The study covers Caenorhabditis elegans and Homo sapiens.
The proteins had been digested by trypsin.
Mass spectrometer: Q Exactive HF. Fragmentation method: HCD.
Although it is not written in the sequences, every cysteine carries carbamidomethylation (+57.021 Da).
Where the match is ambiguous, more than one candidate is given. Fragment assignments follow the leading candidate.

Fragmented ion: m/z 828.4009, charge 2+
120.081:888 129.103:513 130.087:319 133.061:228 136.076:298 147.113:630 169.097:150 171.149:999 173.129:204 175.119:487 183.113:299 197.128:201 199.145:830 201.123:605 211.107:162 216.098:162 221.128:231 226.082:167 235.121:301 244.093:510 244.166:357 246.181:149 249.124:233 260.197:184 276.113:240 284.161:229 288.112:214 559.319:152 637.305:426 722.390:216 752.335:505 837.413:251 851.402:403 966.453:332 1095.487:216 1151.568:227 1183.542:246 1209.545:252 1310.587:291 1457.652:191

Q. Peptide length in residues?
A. Its length is 14 residues.

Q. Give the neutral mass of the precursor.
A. Using (m/z − 1.00728) × 2, the mass is 1654.787 Da.

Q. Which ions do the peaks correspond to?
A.
| m/z | ion |
|---|---|
| 147.113 | y(1) |
| 260.197 | y(2) |
| 559.319 | y(5) |
| 722.390 | y(6) |
| 837.413 | y(7) |
| 966.453 | y(8) |
| 1095.487 | y(9) |
| 1209.545 | y(10) |
| 1310.587 | y(11) |
| 1457.652 | y(12) |
| 199.145 | b(2) |
| 129.103 | y(1)-H2O |
| 130.087 | y(1)-NH3 |
| 171.149 | a(2) |
| 216.098 | TN internal |
| 221.128 | FT-CO internal |
| 226.082 | NE-H2O internal |
| 244.093 | NE internal |
| 249.124 | FT internal |
| 120.081 | immonium F |
| 136.076 | immonium Y |

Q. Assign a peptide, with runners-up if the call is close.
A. VVFTNEEDYNNALK 0.99

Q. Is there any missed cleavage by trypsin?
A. Zero missed sites.

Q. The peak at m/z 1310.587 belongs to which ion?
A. Assignment for m/z 1310.587: y(11), i.e. the last 11 residues (TNEEDYNNALK), charge 1+.

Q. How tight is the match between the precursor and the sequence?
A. The computed m/z is 828.3992; the error is therefore +2.0 ppm.

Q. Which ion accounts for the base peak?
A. m/z 171.149: a(2), the first 2 residues (VV), charge 1+, minus CO.